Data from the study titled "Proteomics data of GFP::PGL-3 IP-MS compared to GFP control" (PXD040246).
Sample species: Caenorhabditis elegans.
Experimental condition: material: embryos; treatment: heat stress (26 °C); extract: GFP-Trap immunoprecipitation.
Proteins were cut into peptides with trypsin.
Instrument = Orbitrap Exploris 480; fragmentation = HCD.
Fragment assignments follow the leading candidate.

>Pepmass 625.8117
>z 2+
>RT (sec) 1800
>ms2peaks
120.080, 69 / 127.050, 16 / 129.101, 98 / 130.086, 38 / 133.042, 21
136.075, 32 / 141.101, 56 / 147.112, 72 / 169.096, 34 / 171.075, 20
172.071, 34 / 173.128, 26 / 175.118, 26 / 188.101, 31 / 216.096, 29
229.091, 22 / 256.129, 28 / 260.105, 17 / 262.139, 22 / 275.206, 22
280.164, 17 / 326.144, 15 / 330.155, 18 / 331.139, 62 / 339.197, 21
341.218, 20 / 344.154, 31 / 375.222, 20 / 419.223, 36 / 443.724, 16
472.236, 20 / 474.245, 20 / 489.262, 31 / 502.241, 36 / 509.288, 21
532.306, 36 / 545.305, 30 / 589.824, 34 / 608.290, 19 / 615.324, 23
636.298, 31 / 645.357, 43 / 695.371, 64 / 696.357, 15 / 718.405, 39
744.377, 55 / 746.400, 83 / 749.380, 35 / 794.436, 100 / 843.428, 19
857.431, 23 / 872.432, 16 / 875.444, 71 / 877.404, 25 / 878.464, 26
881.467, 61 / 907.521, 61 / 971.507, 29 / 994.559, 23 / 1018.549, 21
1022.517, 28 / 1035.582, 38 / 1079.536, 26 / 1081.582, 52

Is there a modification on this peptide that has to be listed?
The answer is yes: cyclisation to pyroglutamate on the N-terminus and carbamidomethylation on C9.

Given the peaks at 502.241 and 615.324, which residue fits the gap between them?
The spacing of 113.083 matches leucine or isoleucine (L/I), whose residue mass is 113.084.

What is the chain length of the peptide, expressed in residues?
Length: 11 residues.

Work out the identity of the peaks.
* 129.101 = y1-H2O
* 130.086 = y1-NH3
* 133.042 = imm(C(cam))
* 147.112 = y1
* 280.164 = a3
* 443.724 = y7(2+)
* 472.236 = y8(2+)
* 474.245 = a5
* 502.241 = b5
* 615.324 = b6
* 636.298 = y5
* 744.377 = b7
* 749.380 = y6
* 843.428 = b8

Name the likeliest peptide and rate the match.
{"[Gln->pyro-Glu]-QPVGHIEVC[Carbamidomethyl]TK": "near certain"}

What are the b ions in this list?
b5, b6, b7 and b8.

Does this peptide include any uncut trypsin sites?
Zero missed sites.